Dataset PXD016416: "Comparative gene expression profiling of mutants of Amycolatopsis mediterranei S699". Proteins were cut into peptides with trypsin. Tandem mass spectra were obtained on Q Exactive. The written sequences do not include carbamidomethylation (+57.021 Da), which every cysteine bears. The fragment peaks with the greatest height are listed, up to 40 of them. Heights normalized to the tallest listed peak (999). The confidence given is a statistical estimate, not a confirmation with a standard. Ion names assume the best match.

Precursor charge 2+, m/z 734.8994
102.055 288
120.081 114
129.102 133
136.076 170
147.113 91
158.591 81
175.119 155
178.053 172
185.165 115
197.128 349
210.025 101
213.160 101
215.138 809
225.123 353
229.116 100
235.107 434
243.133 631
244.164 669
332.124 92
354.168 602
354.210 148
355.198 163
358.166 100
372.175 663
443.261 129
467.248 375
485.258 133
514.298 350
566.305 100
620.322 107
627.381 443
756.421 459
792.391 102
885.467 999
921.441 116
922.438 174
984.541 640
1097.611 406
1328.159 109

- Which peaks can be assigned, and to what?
  102.06 (a1), 129.10 (y1-H2O), 147.11 (y1), 185.17 (int. LV-CO), 213.16 (int. LV), 215.14 (a2), 225.12 (b2-H2O), 229.12 (int. VE), 243.13 (b2), 244.16 (y2), 354.17 (b3-H2O), 354.21 (y3-H2O), 355.20 (y3-NH3), 372.18 (b3), 443.26 (y4), 467.25 (b4-H2O), 485.26 (b4), 514.30 (y5), 627.38 (y6), 756.42 (y7), 885.47 (y8), 984.54 (y9), 1097.61 (y10)

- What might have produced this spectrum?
  * ELELVEEIAAQPK [99%]

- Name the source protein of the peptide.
  ACT domain-containing protein (RAM_08490, A0A9R0NT42), residues 88 to 100.

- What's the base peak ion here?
  That's y8 at m/z 885.467, in other words the last 8 residues (EEIAAQPK), charge 1+.